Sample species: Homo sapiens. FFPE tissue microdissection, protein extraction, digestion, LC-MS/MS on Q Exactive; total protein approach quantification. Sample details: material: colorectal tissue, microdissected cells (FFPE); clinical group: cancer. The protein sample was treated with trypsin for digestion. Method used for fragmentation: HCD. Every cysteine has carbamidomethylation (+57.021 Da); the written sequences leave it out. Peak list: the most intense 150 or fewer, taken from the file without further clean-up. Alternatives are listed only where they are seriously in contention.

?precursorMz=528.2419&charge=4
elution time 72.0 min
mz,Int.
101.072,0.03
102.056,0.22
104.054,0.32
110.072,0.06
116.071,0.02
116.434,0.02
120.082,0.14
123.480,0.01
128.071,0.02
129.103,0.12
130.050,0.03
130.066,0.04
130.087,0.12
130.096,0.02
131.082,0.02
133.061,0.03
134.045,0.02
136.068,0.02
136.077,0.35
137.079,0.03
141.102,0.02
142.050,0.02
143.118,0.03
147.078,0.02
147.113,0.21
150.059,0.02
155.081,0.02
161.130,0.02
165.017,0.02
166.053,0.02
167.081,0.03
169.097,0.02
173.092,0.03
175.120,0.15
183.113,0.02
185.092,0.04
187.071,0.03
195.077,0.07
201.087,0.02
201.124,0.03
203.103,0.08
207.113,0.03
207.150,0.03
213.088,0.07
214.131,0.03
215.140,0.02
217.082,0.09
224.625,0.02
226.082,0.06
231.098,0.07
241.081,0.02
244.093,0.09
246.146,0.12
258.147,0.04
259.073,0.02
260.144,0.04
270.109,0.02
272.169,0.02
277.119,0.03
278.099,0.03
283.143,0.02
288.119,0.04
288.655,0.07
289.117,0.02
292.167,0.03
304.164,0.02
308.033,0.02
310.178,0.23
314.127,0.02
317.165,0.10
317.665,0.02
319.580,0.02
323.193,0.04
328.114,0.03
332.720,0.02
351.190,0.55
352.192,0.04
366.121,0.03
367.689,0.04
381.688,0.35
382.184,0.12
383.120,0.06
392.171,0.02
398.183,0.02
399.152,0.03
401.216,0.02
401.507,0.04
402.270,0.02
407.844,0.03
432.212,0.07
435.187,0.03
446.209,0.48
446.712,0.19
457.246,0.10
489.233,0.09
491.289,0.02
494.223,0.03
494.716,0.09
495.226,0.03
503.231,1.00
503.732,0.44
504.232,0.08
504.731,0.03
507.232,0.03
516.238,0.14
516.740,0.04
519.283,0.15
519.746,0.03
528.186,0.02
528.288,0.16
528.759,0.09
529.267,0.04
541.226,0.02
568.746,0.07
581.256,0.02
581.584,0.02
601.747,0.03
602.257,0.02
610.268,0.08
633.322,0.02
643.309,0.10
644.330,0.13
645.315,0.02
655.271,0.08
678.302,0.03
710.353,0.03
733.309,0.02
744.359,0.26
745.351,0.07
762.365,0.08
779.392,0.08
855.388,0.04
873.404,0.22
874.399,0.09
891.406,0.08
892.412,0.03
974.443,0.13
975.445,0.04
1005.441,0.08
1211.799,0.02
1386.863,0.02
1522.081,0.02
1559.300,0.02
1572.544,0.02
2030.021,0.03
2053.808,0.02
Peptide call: RGHPAGGEENMTETDAFYK
Certainty: 0.99
Mods: none; Monoisotopic mass: 2108.9222 Da; Matched intensity: 70%; Bond coverage: 16 of 18; Source protein: Caspase-6 (CASP6, P55212); Residues: 9-27; Order not shown by the fragments: R1-G2, D15-A16
Fragment ions:
b10++: 503.23
b3: 351.19
b9++: 446.21
b10++ M+1: 503.73
imm(Y): 136.08
b8++: 381.69
imm(M): 104.05
y6: 744.36
y2: 310.18
y7: 873.40
imm(E): 102.06
y1: 147.11
b9++ M+1: 446.71
b5: 519.28
imm(F): 120.08
y8: 974.44
y1-H2O: 129.10
y1-NH3: 130.09
b7++: 317.17
y3: 457.25
y5: 643.31
int TD: 217.08
int EN: 244.09
b10-NH3++: 494.72
b10++ M+2: 504.23
b9: 891.41
b8: 762.37
y10++: 610.27
b10: 1005.44
int TE-CO: 203.10
int TE-H2O: 213.09
b8-NH3: 745.35
b11++: 568.75
int TE: 231.10
b6++: 288.66
imm(H): 110.07
int EN-H2O: 226.08
b3 M+1: 352.19
y8 M+1: 975.45
b5++: 260.14
a3: 323.19
y7-H2O: 855.39
int TDA: 288.12
int TDAF: 435.19
b10++ M+3: 504.73
int GE: 187.07
b10-H2O++: 494.22
y2-H2O: 292.17
imm(Y) M+1: 137.08
b2: 214.13
b9 M+1: 892.41
int PAGGEE: 541.23
b7: 633.32
b7++ M+1: 317.67
int PA: 169.10
a5: 491.29
int TDA-H2O: 270.11
int PA-CO: 141.10
b4++: 224.63
int PAGG: 283.14
y2-NH3++: 147.08